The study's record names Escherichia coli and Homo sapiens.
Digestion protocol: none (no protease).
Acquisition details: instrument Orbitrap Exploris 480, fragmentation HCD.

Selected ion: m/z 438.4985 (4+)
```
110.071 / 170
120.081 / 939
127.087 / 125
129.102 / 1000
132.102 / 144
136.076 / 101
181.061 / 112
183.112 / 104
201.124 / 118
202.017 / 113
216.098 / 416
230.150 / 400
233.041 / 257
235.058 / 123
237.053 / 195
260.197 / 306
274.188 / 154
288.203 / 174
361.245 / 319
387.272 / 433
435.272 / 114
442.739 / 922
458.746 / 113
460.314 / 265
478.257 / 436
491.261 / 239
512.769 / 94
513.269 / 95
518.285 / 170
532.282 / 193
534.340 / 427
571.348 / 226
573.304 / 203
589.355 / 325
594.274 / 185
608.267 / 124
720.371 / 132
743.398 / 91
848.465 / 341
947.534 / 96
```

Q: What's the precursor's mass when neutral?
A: (m/z − 1.00728) × 4 = 1749.965 Da.

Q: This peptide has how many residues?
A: 15 amino acid residues.

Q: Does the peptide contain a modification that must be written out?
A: No, nothing to report.

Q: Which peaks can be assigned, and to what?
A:
- Imm-F, 120.08
- y(1), 132.10
- b(2), 216.10
- y(2), 260.20
- y(3), 361.25
- b(8)++, 458.75
- y(4), 460.31
- b(4), 491.26
- y(9)++, 518.29
- b(9)++, 532.28
- y(5)-H2O, 571.35
- b(10)-NH3++, 573.30
- y(5), 589.36

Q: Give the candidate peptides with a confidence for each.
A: SQKFPKAEFVEVTKL - 99%

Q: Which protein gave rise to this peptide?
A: Albumin (ALB, P02769, Bos taurus), residues 243 to 257.

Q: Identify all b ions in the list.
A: b2, b4, b8 and b9.

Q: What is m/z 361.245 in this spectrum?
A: The m/z 361.245 peak is y(3), meaning the last 3 residues (TKL), charge 1+.

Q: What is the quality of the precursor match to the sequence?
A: The calculated m/z is 438.4989, so the error is -0.9 ppm.